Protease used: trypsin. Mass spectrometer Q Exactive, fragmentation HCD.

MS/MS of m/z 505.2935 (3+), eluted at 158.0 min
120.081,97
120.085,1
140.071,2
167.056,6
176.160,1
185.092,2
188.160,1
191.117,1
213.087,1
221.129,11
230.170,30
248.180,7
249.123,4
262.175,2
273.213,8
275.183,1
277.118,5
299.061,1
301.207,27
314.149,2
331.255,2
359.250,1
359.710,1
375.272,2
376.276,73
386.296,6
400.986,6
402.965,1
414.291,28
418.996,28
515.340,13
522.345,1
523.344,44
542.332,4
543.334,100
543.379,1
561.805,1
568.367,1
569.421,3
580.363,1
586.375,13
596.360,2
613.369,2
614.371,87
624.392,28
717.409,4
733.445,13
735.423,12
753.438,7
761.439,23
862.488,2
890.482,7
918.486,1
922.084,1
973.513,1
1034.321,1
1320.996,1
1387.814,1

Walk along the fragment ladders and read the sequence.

The precursor has m/z 505.2935 and charge 3+, which gives a neutral mass of 1512.859 Da.

y ladder as read from the C-terminus, with water plus a proton (19.018) as the base:
y1 376.276: +357.258 = K(+229.16)
y2 523.344: +147.068 = F
y3 624.392: +101.048 = T
y4 753.438: +129.046 = E
Delta (MH+ - last y): 760.43 = unidentified residues

With a proton (1.007) as the starting point, the b ladder from the N-terminus reads:
b1 301.207: +300.200 = A with the terminal +229.16
b2 414.291: +113.084 = L/I
b3 543.334: +129.043 = E
b4 614.371: +71.037 = A
b5 761.439: +147.068 = F
b6 890.482: +129.043 = E
How far from the last b ion to MH+ minus water? 605.37 = unidentified residues

Assigned peptide (tmt)-ALEAFETFK(tmt), theoretical mass 1512.859 Da. Caveat: nothing in these steps tells L from I.

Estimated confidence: firm, 99%
Fragment matches: {"376.276": "y1", "523.344": "y2", "262.175": "y2^2+", "624.392": "y3", "753.438": "y4", "301.207": "b1", "414.291": "b2", "543.334": "b3", "614.371": "b4", "761.439": "b5", "890.482": "b6", "359.250": "y1-17", "735.423": "y4-18", "596.360": "b4-18", "973.513": "b7-18", "273.213": "a1", "386.296": "a2", "515.340": "a3", "586.375": "a4", "733.445": "a5", "862.488": "a6", "221.129": "TF-28 internal", "249.123": "TF internal", "277.118": "FE internal", "120.081": "imm(F)", "230.170": "whole tag"}